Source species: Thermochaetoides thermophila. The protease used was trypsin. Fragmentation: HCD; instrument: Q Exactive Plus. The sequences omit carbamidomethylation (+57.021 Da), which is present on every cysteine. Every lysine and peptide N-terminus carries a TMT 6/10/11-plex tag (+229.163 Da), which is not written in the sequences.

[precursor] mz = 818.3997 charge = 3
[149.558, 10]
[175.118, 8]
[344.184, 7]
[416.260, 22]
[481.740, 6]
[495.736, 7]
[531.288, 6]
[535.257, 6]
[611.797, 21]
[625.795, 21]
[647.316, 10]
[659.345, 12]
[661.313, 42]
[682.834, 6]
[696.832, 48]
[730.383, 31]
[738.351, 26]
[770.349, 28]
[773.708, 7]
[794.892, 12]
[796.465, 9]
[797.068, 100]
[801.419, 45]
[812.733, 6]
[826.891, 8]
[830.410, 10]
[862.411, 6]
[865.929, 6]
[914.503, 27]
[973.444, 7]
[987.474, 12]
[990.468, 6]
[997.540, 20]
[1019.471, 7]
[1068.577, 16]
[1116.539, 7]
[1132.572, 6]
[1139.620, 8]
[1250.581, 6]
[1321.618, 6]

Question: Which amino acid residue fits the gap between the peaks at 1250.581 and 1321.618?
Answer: Spacing 71.037 -> alanine (A), residue mass 71.037.

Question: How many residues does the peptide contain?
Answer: Residues: 21.

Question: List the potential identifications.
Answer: ADRDESSPYAAM[Oxidation]LAAQDVAAR
Posterior probability: 0.99
Competing matches: none close

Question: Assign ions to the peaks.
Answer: 175.118 = y1, 344.184 = b4(2+), 416.260 = y4, 495.736 = b7(2+), 531.288 = y5, 535.257 = b8-H2O(2+), 625.795 = b9(2+), 659.345 = y6, 661.313 = b10(2+), 696.832 = b11(2+), 730.383 = y7, 770.349 = b12(2+), 797.068 = prec-CH4SO(3+), 801.419 = y8, 812.733 = prec-NH3(3+), 826.891 = b13(2+), 862.411 = b14(2+), 914.503 = y9, 973.444 = b7-NH3, 990.468 = b7, 997.540 = y10-CH4SO, 1019.471 = b17(2+), 1068.577 = y11-CH4SO, 1132.572 = y11, 1139.620 = y12-CH4SO, 1250.581 = b9, 1321.618 = b10